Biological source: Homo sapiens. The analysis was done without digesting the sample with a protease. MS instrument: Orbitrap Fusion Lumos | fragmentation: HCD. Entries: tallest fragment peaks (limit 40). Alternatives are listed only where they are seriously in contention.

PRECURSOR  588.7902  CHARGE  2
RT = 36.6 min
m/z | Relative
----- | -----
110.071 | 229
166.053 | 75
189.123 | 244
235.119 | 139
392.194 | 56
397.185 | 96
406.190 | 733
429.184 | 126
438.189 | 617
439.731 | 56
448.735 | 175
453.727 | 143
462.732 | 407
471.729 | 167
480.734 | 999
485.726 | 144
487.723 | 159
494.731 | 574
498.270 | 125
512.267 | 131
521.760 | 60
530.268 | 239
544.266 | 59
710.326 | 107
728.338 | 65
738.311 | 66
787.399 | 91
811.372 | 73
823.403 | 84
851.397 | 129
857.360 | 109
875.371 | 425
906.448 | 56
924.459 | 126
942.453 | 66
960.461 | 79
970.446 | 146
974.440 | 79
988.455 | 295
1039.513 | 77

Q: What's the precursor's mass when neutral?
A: 1175.566 Da, the result of (m/z minus 1.00728) times 2.

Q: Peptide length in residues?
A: 10 amino acid residues.

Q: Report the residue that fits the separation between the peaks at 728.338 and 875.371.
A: Observed difference: 147.033. Matching residue: methionine (M) with oxidation. Residue mass: 147.035.

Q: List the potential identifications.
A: HPKYSDM(+15.99)IVA
Confidence: 99%

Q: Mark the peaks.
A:
189.123  y2 +VA
942.453  y8
471.729  y8(2+)
1039.513  y9 +P
235.119  b2 +HP
728.338  b6
875.371  b7 +M(+15.99)
438.189  b7(2+)
988.455  b8 +I
494.731  b8(2+)
544.266  b9(2+) +V
439.731  y8-64(2+)
462.732  y8-18(2+)
710.326  b6-18
811.372  b7-64
857.360  b7-18
429.184  b7-18(2+)
924.459  b8-64
970.446  b8-18
485.726  b8-18(2+)
960.461  a8
738.311  int PKYSDM(+15.99)
110.071  Imm-H